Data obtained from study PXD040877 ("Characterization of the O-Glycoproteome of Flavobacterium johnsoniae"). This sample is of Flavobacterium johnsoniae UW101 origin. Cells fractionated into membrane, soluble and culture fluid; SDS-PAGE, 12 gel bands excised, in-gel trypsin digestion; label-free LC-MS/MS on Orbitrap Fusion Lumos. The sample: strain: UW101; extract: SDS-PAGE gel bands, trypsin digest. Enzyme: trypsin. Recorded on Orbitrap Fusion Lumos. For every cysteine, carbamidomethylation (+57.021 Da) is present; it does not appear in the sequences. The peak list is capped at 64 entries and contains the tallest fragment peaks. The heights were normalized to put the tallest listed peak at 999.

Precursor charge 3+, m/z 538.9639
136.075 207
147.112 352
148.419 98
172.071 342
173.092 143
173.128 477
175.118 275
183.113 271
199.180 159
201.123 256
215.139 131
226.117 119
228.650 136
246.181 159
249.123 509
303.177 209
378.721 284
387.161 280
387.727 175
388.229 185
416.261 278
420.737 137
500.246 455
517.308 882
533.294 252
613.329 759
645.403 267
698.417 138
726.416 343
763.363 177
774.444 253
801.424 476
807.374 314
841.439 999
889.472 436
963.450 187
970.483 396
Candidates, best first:
  RDDLLLDEKTLQR | 99%
Modifications: none | Precursor error: -2.4 ppm | Intensity explained: 59% | Order not shown by the fragments: R1-D3
Assignments: y1+ 175.118; internal TL 215.139; y2+ 303.177; y6-H2O++ 378.721; b3+ 387.161; y6++ 387.727; y3+ 416.261; b4+ 500.246; y4+ 517.308; precursor-NH3+++ 533.294; b5+ 613.329; y5+ 645.403; a6+ 698.417; b6+ 726.416; y6+ 774.444; b7+ 841.439; y7+ 889.472; b8+ 970.483